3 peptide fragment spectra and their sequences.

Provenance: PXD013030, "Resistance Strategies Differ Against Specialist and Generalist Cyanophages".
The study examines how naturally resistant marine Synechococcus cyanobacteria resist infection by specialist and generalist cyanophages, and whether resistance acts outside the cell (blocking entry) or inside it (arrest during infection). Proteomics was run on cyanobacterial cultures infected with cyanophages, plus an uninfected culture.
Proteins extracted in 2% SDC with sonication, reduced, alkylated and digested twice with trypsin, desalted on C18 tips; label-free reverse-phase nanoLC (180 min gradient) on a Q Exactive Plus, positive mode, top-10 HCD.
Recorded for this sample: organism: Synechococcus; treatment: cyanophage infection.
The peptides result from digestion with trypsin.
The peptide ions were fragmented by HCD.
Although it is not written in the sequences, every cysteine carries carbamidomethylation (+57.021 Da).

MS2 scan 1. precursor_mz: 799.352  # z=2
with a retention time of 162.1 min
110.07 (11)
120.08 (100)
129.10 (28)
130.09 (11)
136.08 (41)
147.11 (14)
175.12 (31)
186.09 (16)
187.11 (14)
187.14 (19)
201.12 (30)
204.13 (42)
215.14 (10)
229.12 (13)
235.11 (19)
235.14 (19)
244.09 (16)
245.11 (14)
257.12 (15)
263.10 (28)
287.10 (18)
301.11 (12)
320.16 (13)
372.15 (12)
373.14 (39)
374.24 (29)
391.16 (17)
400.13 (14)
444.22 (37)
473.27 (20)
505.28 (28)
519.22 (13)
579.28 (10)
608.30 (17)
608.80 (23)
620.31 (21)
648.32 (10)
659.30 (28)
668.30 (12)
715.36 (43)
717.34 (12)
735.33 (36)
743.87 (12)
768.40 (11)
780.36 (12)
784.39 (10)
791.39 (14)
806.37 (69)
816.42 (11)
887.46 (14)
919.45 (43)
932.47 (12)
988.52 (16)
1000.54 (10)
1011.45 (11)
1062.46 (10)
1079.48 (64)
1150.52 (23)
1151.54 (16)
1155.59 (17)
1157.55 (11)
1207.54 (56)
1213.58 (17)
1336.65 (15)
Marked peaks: y_1 +K 147.11; y_2 +G 204.13; y_4 +GL 374.24; y_5 +M 505.28; y_6 +D 620.31; y_7 +D 735.33; y_8 +A 806.37; y_9 +L 919.45; y_10 +C 1079.48; y_11 +A 1150.52; y_12 +G 1207.54; y_13 2+ +Q 668.30; b_2 +FD 263.10; b_3 +Q 391.16; b_5 +GA 519.22; y_1-H2O 129.10; y_1-NH3 130.09; y_2-NH3 187.11; y_10-NH3 1062.46; y_13-H2O 2+ 659.30; a_2 235.11; QG internal 186.09; DQ internal 244.09; QGA internal 257.12; DQG internal 301.11; DQGA internal 372.15; immonium F 120.08
Best match: FDQGACLADDMGLGK (99%)
Chemical formula: C66H104N18O24S2
Theoretical neutral mass: 1596.6912 Da

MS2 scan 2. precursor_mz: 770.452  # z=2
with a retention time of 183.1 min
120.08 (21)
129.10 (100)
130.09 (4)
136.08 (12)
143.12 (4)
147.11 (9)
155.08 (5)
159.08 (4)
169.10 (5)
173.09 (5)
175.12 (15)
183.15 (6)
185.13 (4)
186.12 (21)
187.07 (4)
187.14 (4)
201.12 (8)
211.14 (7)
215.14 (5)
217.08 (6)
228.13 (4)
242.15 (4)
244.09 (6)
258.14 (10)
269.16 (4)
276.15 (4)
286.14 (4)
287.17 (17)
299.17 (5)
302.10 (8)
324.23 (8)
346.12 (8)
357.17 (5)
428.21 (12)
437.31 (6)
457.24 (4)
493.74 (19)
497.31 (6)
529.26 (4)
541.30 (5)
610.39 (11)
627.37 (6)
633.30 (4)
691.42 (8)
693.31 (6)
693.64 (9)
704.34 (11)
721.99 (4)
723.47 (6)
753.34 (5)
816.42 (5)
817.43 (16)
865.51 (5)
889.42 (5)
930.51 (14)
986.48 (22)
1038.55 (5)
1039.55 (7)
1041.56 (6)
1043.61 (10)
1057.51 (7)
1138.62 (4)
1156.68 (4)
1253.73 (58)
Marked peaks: y_1 +K 147.11; y_2 +E 276.15; y_5 +EDI 633.30; y_6 +A 704.34; y_7 +I 817.43; y_8 +I 930.51; y_10 +LL 1156.68; y_11 +P 1253.73; y_11 2+ 627.37; y_12 2+ +K 691.42; b_2 +TG 159.08; b_3 +K 287.17; b_5 +PL 497.31; b_6 +L 610.39; b_7 +I 723.47; y_1-H2O 129.10; y_1-NH3 130.09; y_2-H2O 258.14; y_8-NH3 2+ 457.24; b_3-H2O 269.16; PLL internal 324.23; PLLI internal 437.31
Best match: TGKPLLIIAEDIEK (99%)
Chemical formula: C70H122N16O22
Theoretical neutral mass: 1538.8920 Da

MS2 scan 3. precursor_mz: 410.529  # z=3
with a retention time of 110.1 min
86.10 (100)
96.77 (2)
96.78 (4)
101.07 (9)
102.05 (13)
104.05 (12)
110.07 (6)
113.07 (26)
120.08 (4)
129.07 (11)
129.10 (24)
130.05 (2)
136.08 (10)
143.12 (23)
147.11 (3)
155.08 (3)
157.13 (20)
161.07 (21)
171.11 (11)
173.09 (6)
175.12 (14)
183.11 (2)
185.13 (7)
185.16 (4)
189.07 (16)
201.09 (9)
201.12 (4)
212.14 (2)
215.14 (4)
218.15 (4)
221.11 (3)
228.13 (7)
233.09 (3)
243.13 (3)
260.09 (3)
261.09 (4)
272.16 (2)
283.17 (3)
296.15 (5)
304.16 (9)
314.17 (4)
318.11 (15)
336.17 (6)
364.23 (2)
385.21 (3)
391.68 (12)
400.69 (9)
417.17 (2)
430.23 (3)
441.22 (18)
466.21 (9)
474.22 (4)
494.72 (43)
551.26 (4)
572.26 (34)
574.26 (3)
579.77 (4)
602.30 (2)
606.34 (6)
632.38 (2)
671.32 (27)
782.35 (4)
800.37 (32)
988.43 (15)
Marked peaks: y_1 +R 175.12; y_2 +E 304.16; y_3 +H 441.22; y_3 2+ 221.11; y_4 +M 572.26; y_5 +V 671.32; y_5 2+ 336.17; y_6 +E 800.37; y_6 2+ 400.69; y_7 2+ +M 466.21; y_8 +G 988.43; y_8 2+ 494.72; y_9 2+ +L 551.26; y_10 2+ +G 579.77; b_2 +AG 129.07; y_6-H2O 782.35; y_6-H2O 2+ 391.68; a_2 101.07; GL-CO internal 143.12; GM-CO internal 161.07; GL internal 171.11; GM internal 189.07; GLG internal 228.13; ME-CO internal 233.09; ME internal 261.09; GME internal 318.11; immonium L/I 86.10; immonium E 102.05; immonium M 104.05; immonium H 110.07
Best match: AGLGMEVMHER (99%)
Chemical formula: C50H84N16O16S2
Theoretical neutral mass: 1228.5693 Da